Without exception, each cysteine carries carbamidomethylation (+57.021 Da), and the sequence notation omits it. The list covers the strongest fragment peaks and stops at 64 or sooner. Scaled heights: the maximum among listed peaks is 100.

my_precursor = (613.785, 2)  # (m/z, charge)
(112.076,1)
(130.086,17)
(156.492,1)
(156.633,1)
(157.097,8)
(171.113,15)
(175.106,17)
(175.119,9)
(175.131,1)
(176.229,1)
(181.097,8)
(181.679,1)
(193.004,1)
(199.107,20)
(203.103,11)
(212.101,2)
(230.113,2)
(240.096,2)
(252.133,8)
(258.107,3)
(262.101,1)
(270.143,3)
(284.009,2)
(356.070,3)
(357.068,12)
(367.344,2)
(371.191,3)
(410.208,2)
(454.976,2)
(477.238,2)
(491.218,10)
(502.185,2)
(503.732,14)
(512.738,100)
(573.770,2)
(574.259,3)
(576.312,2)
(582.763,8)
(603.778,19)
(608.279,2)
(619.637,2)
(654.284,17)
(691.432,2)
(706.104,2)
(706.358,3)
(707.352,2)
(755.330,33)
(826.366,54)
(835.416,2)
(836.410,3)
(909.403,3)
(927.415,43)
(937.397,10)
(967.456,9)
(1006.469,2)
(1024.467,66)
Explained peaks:
- int. TP-CO, 171.113
- a2+, 175.106
- y1+, 175.119
- int. TP-H2O, 181.097
- int. TP, 199.107
- b2+, 203.103
- int. PTA-H2O, 252.133
- int. PTA, 270.143
- int. TPTA, 371.191
- y4+, 491.218
- y9-H2O++, 503.732
- y9++, 512.738
- y5+, 654.284
- y6+, 755.330
- y7+, 826.366
- y8-H2O+, 909.403
- y8+, 927.415
- y9+, 1024.467
Possible peptides:
#1 TTPTATYNSDR: 99%
PTMs: none; Formula: C50H79N15O21; Theoretical neutral mass: 1225.5575 Da; Intensity explained: 75%; Source protein: Voltage-dependent calcium channel gamma-2 subunit (CACNG2, Q9Y698); Order not shown by the fragments: N8-D10

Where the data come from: Sample from Homo sapiens. Fragmentation used: HCD.